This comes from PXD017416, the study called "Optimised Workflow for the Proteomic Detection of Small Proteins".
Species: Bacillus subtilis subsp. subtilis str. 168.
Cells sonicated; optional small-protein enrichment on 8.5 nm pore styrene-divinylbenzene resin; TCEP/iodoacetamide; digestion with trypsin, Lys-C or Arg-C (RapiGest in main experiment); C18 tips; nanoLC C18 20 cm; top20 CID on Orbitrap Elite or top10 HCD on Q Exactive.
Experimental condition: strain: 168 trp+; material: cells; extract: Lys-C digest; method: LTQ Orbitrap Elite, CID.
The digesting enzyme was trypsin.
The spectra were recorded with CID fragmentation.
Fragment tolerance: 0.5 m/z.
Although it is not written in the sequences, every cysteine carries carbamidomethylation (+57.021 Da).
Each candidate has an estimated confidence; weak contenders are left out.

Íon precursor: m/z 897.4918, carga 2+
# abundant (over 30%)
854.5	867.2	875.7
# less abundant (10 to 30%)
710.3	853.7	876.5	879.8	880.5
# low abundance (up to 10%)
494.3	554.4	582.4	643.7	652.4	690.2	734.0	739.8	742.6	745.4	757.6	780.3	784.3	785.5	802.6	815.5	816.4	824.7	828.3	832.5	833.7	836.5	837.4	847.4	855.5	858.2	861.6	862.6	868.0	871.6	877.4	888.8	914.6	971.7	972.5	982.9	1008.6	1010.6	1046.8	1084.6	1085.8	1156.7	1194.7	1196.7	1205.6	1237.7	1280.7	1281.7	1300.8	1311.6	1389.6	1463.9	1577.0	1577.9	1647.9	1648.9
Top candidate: GARVVVQGFGNAGSYLAK, very likely
Elemental formula: C80H128N24O23
Matched intensity: 24%
Protein: Cryptic catabolic NAD-specific glutamate dehydrogenase GudB (gudB, P50735)
Location: 224-241
Order not fixed by the main ion series: G1-A2, R3-V5, G8-F9, G13-S14, A17-K18
Peak assignments: 494.3 (y4) | 554.4 (a6) | 582.4 (b6) | 710.3 (b7) | 833.7 (y16²⁺) | 880.5 (y9) | 914.6 (b9) | 971.7 (b10) | 1010.6 (y10-NH3) | 1084.6 (y11) | 1085.8 (b11) | 1156.7 (b12) | 1194.7 (y12-H2O) | 1196.7 (b13-NH3) | 1300.8 (b14) | 1311.6 (y13) | 1463.9 (b15) | 1577.0 (b16) | 1577.9 (b16 13C) | 1648.9 (y16-NH3)